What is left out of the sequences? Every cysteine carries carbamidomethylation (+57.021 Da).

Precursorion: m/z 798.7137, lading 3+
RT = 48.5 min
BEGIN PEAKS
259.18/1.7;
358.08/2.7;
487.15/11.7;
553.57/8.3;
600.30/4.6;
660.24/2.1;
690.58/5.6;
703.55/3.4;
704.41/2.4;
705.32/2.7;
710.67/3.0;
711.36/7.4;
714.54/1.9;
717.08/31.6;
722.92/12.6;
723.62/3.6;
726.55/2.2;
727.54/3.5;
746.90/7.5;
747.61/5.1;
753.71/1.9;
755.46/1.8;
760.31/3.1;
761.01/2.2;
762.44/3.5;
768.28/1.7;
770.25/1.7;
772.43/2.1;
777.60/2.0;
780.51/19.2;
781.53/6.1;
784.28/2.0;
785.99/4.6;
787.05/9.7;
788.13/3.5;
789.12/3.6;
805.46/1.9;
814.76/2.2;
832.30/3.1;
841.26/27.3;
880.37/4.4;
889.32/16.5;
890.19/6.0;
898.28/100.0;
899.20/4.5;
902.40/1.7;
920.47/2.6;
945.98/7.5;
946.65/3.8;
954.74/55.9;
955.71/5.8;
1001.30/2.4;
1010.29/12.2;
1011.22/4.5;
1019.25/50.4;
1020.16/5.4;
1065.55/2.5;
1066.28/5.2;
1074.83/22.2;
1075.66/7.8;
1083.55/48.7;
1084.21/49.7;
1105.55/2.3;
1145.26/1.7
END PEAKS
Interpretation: DIEEINSTSSNVGKDDAENTKK
How sure: 0.99
Molecular formula: C96H160N28O43
Calculated monoisotopic mass: 2393.1194 Da
Explained intensity: 60%
Bonds covered: 10 of 21
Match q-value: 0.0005
Measured neutral mass: 2393.119 Da
Ions assigned: 898.28 [y17 2+]; 954.74 [y18 2+]; 1019.25 [y19 2+]; 1083.55 [y20 2+]; 841.26 [y16 2+]; 1074.83 [y20-H2O 2+ or y20-NH3 2+]; 889.32 [y17-H2O 2+ or y17-NH3 2+]; 722.92 [y20 3+]; 1010.29 [b19 2+ or y19-H2O 2+]; 487.15 [b4]; 553.57 [y10 2+]; 746.90 [y14 2+]; 600.30 [b5]; 703.55 [y13 2+]; 358.08 [b3]; 920.47 [y8]; 1105.55 [y10]; 805.46 [y7]

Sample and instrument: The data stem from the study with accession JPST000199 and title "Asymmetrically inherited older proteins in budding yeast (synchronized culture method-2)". The sample under study is from Saccharomyces cerevisiae. Experimental condition: run type: fraction series; material: mother cells; time: one synchronized cell cycle from virgin G1 cells; fraction: 3. The protein sample was treated with trypsin for digestion. For these measurements the instrument was LTQ Orbitrap. Expect fragment mass errors of up to 0.5 m/z.